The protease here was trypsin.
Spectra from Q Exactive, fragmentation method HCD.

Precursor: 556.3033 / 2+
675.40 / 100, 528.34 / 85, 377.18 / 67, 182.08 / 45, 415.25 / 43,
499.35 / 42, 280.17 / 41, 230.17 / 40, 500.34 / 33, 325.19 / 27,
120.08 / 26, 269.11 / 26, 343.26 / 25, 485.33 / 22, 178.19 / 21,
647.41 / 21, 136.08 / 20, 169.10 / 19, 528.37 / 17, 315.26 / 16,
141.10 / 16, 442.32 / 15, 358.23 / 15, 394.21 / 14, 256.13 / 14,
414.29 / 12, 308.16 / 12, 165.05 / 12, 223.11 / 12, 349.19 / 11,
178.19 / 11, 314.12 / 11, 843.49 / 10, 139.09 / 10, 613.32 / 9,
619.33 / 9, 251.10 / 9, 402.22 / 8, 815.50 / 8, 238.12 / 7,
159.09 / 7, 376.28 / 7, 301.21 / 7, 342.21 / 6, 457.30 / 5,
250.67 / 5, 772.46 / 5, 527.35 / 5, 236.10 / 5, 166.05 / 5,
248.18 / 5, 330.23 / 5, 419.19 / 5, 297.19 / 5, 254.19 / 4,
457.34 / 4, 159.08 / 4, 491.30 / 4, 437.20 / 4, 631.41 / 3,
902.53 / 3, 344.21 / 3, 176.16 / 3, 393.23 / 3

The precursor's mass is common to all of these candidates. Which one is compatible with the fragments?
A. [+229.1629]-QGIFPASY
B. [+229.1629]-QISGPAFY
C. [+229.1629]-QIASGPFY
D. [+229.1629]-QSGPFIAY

Answer: A ([+229.1629]-QGIFPASY). Matching the b and y ions to the spectrum gives 9 for A, 2 for B, 2 for C and 2 for D.

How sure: near certain
Annotation: imm F at 120.08 | imm Y at 136.08 | int(PA-28) at 141.10 | int(AS) at 159.08 | int(PA) at 169.10 | y1 at 182.08 | cleaved tag at 230.17 | int(PAS-18) at 238.12 | y2-18 at 251.10 | int(PAS) at 256.13 | y2 at 269.11 | a1 at 330.23 | b1 at 358.23 | b2 at 415.25 | y4-18 at 419.19 | y4 at 437.20 | a3 at 500.34 | b3 at 528.34 | a4 at 647.41 | b4 at 675.40 | b5 at 772.46 | a6 at 815.50 | b6 at 843.49